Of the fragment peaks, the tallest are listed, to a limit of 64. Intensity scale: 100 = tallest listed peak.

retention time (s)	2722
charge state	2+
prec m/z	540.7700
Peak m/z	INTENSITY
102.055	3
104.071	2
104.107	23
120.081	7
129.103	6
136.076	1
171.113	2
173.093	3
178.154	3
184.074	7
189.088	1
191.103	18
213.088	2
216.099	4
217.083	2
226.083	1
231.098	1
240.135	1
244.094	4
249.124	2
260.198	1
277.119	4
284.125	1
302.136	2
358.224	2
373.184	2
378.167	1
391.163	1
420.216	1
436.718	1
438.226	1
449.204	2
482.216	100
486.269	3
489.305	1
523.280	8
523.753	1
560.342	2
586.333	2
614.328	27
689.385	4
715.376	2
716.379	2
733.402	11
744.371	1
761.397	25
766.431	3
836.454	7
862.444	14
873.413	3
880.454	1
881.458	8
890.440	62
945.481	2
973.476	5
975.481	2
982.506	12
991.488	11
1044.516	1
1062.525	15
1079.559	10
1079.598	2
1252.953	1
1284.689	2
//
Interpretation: SERLQFETA [firm]
PTMs: none | Error: +0.7 ppm | Explained intensity: 45% | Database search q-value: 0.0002 | From protein: A-kinase anchor protein 9 (AKAP9, Q99996) | Position in protein: 3534-3542 | Species: Homo sapiens | Order taken from the database: S1-E2
Assignments: 102.055 is E immonium, 120.081 is F immonium, 173.093 is y2-H2O, 189.088 is a2, 191.103 is y2, 217.083 is b2, 302.136 is y3-H2O, 373.184 is b3, 378.167 is int FET, 436.718 is b7-H2O(2+), 449.204 is y4-H2O, 486.269 is b4, 586.333 is a5, 614.328 is b5, 733.402 is a6, 744.371 is b6-NH3, 761.397 is b6, 862.444 is a7, 873.413 is b7-NH3, 890.440 is b7, 973.476 is b8-H2O, 991.488 is b8

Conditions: Species sampled: Homo sapiens. The sample: strain: HCT116; material: colon cancer cells. Protease digestion: not performed. The mass spectrometer was Orbitrap Fusion Lumos.